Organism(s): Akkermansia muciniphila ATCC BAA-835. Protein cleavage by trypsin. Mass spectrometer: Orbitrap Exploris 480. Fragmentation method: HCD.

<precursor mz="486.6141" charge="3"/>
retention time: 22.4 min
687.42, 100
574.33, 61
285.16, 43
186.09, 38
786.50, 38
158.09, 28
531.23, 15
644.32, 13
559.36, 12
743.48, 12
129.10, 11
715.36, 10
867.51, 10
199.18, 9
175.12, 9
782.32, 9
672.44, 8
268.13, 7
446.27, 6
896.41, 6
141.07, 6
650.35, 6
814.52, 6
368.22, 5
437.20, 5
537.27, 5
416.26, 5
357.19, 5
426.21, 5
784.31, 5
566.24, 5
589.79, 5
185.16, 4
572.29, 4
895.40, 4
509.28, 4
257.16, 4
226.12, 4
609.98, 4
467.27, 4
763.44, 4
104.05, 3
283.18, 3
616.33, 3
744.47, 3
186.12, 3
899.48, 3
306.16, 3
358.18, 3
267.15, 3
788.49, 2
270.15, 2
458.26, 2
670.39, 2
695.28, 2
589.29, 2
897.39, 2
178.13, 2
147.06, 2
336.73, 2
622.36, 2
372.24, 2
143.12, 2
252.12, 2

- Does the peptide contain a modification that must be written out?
  Yes, specifically propionamide on C4.

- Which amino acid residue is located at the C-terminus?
  Lysine [K].

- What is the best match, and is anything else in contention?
  RAEC(pam)LAAILNGKK
Conf.: fairly high

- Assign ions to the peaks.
  446.27 y_4 | 559.36 y_5 | 672.44 y_6 | 336.73 y_6^2 | 743.48 y_7 | 372.24 y_7^2 | 814.52 y_8 | 357.19 b_3 | 531.23 b_4 | 644.32 b_5 | 715.36 b_6 | 358.18 b_6^2 | 899.48 b_8 | 129.10 y_1-18 | 616.33 a_5

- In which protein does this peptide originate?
  Multifunctional fusion protein (murB, B2UPW2), residues 104 to 116.